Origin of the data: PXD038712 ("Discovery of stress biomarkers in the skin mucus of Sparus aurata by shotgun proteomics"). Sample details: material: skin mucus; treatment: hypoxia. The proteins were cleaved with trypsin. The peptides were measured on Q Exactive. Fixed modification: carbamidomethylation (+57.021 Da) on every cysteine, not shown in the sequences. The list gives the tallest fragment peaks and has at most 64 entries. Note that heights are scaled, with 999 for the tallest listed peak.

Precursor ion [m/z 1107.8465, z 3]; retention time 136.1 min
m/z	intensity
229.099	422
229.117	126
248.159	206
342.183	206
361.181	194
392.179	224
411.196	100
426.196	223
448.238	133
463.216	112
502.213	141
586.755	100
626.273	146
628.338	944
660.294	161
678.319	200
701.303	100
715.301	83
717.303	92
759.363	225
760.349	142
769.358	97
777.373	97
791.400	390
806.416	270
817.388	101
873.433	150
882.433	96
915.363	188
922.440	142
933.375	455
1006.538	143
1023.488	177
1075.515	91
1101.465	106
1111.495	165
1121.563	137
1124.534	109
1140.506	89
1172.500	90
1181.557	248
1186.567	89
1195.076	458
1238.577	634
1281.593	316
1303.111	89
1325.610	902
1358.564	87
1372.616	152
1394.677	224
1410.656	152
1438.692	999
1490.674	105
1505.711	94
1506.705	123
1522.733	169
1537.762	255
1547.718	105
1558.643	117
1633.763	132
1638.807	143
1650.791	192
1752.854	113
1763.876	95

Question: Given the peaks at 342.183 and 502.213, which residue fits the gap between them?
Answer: The match is cysteine (C) with carbamidomethylation: gap 160.030, residue mass 160.031.

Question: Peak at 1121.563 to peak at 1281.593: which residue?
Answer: The residue matching the gap of 160.030 is cysteine (C) with carbamidomethylation, residue mass 160.031.

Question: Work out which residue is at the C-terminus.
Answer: It is lysine (K).

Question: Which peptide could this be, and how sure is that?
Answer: PMLCGGTSEPAAADAEIQQLCDTVKTEAETK 99%

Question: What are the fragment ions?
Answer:
- 248.159: y(2)
- 448.238: y(4)
- 806.416: y(7)
- 1006.538: y(9)
- 1121.563: y(10)
- 1281.593: y(11)
- 1394.677: y(12)
- 1522.733: y(13)
- 1650.791: y(14)
- 1763.876: y(15)
- 882.433: y(15) 2+
- 1075.515: y(19) 2+
- 1195.076: y(22) 2+
- 1303.111: y(24) 2+
- 1410.656: y(27) 2+
- 1490.674: y(28) 2+
- 229.099: b(2)
- 342.183: b(3)
- 502.213: b(4)
- 717.303: b(7)
- 933.375: b(9)
- 1101.465: b(11)
- 1172.500: b(12)
- 1358.564: b(14)
- 1558.643: b(16)
- 1505.711: y(13)-NH3
- 1633.763: y(14)-NH3
- 817.388: y(14)-NH3 2+
- 873.433: y(15)-H2O 2+
- 1186.567: y(22)-NH3 2+
- 915.363: b(9)-H2O
- 426.196: PAAAD internal
- 1506.705: y(13)-NH3 iso1

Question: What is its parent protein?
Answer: Cystatin-B (LOC115570104, A0A671WCN9), residues 2 to 32.